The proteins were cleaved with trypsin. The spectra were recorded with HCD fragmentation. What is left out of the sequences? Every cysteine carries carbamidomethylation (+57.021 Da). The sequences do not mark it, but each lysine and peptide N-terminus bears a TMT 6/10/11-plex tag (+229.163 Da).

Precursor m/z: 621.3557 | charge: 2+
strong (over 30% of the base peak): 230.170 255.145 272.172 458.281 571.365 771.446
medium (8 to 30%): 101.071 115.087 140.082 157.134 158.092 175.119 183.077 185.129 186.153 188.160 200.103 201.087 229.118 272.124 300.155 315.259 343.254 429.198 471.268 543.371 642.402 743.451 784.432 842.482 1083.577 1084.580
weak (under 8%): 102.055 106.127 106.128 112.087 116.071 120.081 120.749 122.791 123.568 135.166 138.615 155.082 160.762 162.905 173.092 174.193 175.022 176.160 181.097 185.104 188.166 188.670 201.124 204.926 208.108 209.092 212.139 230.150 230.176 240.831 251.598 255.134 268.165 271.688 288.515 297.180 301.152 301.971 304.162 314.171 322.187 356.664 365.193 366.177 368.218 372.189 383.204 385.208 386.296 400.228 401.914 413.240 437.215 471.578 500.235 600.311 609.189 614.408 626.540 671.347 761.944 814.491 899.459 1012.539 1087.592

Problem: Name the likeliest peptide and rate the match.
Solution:
1) IDLAEAQPR (99%)

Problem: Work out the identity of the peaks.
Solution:
ion	m/z
y1	175.119
y2	272.172
y3	400.228
y4	471.268
y5	600.311
y6	671.347
y7	784.432
y8	899.459
b1	343.254
b2	458.281
b3	571.365
b4	642.402
b5	771.446
b6	842.482
y1-17	158.092
y2-17	255.145
y3-17	383.204
a1	315.259
a3	543.371
a4	614.408
a5	743.451
a6	814.491
LA-28 internal	157.134
AE-28 internal	173.092
AE-18 internal	183.077
LA internal	185.129
AQ internal	200.103
AE internal	201.087
DL-28 internal	201.124
DL internal	229.118
AEA internal	272.124
DLA internal	300.155
LAE internal	314.171
LAEA internal	385.208
DLAE internal	429.198
imm(Q)	101.071
imm(E)	102.055
imm(R-17)	112.087
cleaved tag	230.170